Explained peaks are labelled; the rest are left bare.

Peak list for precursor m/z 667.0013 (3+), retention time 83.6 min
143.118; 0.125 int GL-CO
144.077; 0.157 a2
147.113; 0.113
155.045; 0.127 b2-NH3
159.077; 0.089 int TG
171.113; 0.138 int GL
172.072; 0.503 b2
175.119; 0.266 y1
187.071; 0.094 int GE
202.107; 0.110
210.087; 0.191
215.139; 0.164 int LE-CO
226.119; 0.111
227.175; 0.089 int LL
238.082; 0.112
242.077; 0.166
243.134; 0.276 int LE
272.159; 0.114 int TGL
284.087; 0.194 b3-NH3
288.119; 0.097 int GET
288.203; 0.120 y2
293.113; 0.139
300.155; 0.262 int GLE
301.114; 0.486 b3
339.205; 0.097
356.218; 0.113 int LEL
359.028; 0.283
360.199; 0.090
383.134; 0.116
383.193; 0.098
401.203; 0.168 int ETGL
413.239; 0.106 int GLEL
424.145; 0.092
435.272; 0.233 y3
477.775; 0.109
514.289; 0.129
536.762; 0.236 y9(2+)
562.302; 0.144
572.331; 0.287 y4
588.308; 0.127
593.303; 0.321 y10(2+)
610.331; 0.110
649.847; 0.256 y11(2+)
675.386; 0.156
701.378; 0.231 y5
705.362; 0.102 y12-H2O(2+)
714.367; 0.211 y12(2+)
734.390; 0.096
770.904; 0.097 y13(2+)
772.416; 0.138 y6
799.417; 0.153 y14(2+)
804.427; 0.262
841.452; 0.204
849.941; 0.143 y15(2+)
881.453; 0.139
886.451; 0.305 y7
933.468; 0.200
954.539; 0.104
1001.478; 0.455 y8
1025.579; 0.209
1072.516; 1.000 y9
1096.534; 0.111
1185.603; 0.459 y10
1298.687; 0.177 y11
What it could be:
#1 NGETGLELLADNAEHFIR (almost certain)
Formula: C86H135N25O30
Calculated monoisotopic mass: 1997.9807 Da
Matched intensity: 69%
Cleavages seen: 16 of 17
Protein's organism: Ectocarpus siliculosus
Residues the ladder does not order: N1-G2

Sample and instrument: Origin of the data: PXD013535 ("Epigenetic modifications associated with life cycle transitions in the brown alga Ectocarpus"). The sample is from Ectocarpus siliculosus. Conditions of this sample: strain: Ec32; material: histones from isolated nuclei; extract: acid-extracted histones, SDS-PAGE gel band, protease digest. Digestion of the proteins employed trypsin. Instrument: Q Exactive HF-X (fragmentation by HCD).